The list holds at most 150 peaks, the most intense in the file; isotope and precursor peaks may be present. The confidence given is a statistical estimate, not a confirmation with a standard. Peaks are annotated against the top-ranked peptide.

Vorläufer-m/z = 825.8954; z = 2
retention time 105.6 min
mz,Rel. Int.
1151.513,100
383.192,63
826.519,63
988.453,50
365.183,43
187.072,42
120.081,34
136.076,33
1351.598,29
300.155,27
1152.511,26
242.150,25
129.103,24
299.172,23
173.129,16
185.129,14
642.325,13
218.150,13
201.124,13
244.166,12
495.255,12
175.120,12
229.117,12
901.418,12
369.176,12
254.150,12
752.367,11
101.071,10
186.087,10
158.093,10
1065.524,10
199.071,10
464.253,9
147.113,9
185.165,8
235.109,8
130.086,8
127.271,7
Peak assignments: imm(Q) (101.071), imm(F) (120.081), y1-H2O (129.103), y1-NH3 (130.086), imm(Y) (136.076), y1 (147.113), b2 (187.072), y2-NH3 (201.124), y2 (218.150), internal-YA (235.109), b3 (300.155), b4-H2O (383.192), y5 (495.255), y6 (642.325), y14-H2O++ (752.367), y8 (901.418), y9 (988.453), y10 (1151.513), y10 M+1 (1152.511)
Call: EGITVYSMQFGGYAK
Certainty: 0.99
Mass error: +0.2 ppm; Bond coverage: 9 of 14; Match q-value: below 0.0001; Protein's organism: Homo sapiens; Order taken from the database: E1-G2, T4-V5, M8-Q9, G11-Y13

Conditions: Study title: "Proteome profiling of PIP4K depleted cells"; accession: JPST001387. Sample organism: Homo sapiens. Recorded for this sample: strain: U2OS; material: cells. Proteolytic enzyme: trypsin. Spectra from Q Exactive.